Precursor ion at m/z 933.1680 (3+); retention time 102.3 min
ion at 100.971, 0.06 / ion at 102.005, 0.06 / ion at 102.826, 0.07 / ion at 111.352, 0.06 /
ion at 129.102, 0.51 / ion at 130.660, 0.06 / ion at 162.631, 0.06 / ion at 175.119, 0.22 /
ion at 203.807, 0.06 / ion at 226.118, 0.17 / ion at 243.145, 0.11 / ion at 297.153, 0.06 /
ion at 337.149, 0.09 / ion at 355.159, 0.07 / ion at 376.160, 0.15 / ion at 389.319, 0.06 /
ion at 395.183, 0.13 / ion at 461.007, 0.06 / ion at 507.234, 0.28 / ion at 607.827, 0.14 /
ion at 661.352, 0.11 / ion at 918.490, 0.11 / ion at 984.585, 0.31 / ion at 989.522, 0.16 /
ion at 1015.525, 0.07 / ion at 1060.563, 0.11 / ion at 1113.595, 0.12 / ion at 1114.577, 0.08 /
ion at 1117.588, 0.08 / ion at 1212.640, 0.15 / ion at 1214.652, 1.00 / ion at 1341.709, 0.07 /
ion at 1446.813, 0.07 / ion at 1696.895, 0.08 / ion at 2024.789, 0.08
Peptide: KLGEQSGQSVVVENKPGAAGSIGASTVAR - highly likely
Chemical formula: C117H201N37O42
Share of listed intensity explained: 51%
Backbone bonds with an ion: 10 of 28
Protein match: Tripartite tricarboxylate transporter family receptor (L490_4495, A0ABR4RLD1)
Position in protein: 51-79
Organism: Bordetella bronchiseptica
Measured neutral mass: 2796.482 Da
Labelled peaks:
1214.652 y14
175.119 y1
226.118 int. PGA
989.522 y11
1212.640 b12
607.827 y14 2+
1113.595 b11
661.352 y7
243.145 int. NK
918.490 y10
1060.563 y12
1117.588 y13
1341.709 b13
297.153 int. PGAA

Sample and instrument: The analysed material came from Bordetella bronchiseptica. Experimental condition: material: cells; medium: Stainer-Scholte medium. Proteolysis was carried out with trypsin. MS/MS acquired on Q Exactive.